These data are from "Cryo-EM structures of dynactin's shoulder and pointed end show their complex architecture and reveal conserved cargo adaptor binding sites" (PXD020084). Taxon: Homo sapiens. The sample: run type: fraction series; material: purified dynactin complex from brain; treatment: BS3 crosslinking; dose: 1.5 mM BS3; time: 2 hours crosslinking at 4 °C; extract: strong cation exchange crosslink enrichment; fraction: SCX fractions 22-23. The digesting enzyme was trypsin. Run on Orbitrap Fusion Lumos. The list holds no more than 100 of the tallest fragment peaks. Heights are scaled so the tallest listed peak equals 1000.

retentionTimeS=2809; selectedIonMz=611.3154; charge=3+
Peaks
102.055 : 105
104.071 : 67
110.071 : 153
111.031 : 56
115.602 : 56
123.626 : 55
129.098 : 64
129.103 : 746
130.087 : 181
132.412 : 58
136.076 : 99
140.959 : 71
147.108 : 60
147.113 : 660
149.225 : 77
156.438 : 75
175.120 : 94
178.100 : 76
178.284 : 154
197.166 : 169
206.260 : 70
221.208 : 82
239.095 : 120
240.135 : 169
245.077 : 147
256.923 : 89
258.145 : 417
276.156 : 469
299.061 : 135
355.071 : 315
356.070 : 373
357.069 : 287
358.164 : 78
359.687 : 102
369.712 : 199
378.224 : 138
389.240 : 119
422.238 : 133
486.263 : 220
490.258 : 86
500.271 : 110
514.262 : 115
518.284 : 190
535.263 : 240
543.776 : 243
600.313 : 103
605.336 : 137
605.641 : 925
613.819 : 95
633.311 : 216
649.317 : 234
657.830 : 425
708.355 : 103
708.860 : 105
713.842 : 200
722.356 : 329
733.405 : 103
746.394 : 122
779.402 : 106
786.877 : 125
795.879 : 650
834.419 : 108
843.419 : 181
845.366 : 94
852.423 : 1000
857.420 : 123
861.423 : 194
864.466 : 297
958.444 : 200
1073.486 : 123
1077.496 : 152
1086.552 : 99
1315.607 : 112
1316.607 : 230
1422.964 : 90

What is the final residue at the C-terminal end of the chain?
K, that is, lysine.

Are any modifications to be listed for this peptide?
No, none.

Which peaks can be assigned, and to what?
{"y14++": 852.423, "p-NH3+++": 605.641, "y1-H2O": 129.103, "y1": 147.113, "y13++": 795.879, "y2": 276.156, "b11++": 657.830, "y2-H2O": 258.145, "b12++": 722.356, "b9++": 543.776, "b9-NH3++": 535.263, "b11-NH3++": 649.317, "b8++": 486.263, "y5": 633.311, "y8-H2O": 958.444, "b12-NH3++": 713.842, "b6-NH3++": 369.712, "y7": 861.423, "y4": 518.284, "y1-NH3": 130.087, "b14++": 843.419, "y9": 1077.496, "internal DE": 245.077, "b6++": 378.224, "y13-H2O++": 786.877, "y6": 746.394, "y3": 389.240, "internal ERLD": 514.262, "y4-H2O": 500.271, "b14-H2O++": 834.419, "imm(E)": 102.055, "b10++": 600.313, "b9": 1086.552, "internal LDE": 358.164}

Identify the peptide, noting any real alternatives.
{"KIERLDTDDLDEIEK": "99%"}